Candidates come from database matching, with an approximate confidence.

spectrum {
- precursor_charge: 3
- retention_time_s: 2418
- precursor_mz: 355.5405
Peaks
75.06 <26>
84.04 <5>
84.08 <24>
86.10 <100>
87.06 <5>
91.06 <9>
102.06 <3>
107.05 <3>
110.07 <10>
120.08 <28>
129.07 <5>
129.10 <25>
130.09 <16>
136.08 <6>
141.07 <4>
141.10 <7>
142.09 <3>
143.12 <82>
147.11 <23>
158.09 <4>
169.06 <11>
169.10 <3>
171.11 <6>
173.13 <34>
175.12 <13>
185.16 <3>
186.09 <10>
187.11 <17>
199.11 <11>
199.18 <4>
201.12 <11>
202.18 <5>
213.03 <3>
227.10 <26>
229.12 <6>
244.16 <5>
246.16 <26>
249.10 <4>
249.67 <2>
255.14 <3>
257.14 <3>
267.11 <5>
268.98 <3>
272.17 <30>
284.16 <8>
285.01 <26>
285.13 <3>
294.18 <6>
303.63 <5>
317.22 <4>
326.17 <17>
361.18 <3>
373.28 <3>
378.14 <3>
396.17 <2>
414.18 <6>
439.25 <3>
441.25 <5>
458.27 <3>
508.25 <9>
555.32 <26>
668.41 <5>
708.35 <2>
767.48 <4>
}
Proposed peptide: APEVLPK(+58.01)PR (favoured)
Peak labels: 175.12 = y1; 272.17 = y2; 458.27 = y3; 555.32 = y4; 668.41 = y5; 767.48 = y6; 169.10 = b2; 158.09 = y1-NH3; 255.14 = y2-NH3; 441.25 = y3-NH3; 141.10 = a2; 326.17 = int. PEV; 439.25 = int. PEVL; 84.04 = Imm-E-H2O; 86.10 = Imm-L/I; 102.06 = Imm-E

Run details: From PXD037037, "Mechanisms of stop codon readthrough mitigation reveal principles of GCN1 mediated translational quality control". Organisms in this study: Caenorhabditis elegans and Homo sapiens. Digestion was done with trypsin. Mass spectrometer Q Exactive HF, fragmentation HCD.